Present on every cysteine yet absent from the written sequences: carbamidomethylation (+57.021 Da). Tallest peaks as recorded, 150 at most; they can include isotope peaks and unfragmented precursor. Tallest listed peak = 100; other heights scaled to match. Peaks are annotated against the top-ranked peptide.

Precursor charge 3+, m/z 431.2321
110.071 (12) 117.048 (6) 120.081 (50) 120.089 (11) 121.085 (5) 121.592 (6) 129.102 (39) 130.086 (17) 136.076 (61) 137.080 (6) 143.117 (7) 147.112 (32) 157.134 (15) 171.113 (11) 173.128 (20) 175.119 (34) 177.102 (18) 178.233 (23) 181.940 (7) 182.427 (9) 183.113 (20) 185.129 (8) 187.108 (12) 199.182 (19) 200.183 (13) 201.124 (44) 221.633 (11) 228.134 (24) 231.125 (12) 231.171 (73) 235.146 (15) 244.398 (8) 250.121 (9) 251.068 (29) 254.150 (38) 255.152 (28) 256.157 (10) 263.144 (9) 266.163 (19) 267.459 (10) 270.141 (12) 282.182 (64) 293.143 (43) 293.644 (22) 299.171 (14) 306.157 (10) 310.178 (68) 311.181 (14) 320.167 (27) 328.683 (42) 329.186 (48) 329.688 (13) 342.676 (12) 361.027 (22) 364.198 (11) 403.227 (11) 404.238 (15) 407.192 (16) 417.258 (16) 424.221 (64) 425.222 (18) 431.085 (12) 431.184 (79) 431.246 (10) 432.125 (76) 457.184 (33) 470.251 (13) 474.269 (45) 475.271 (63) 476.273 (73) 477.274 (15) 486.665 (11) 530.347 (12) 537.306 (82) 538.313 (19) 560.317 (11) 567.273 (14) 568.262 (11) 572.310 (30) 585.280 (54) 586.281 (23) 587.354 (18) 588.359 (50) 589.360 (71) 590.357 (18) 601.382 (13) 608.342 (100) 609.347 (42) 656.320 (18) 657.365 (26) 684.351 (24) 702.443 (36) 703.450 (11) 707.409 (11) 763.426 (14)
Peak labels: y1 +K at 147.112 | y2 +Y at 310.178 | y3 +N at 424.221 | y4 +L at 537.306 | y5 +A at 608.342 | y6 +V at 707.409 | b2 +KH at 266.163 | b4 +GF at 470.251 | b5 +D at 585.280 | b5(2+) at 293.143 | b6 +V at 684.351 | b6(2+) at 342.676 | y1-18 at 129.102 | y1-17 at 130.086 | y3-17 at 407.192 | b3-17 at 306.157 | b5-18 at 567.273 | b5-17 at 568.262 | internal-ALN at 299.171 | internal-HGFD at 457.184 | Imm-H at 110.071 | Imm-F at 120.081 | Imm-Y at 136.076 | Imm-F iso1 at 121.085 | Imm-Y iso1 at 137.080 | b5(2+) iso1 at 293.644 | y2 iso1 at 311.181 | y3 iso1 at 425.222 | y4 iso1 at 538.313 | b5 iso1 at 586.281 | y5 iso1 at 609.347
Matches:
1. KHGFDVALNYK 99%
Modified residues: none
Molecular formula: C60H90N16O16
Matched intensity: 38%
Bonds covered: 8 of 10
Neutral mass: 1290.674 Da

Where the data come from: The protease used was trypsin. Note that the data were acquired on Orbitrap Fusion Lumos with HCD fragmentation.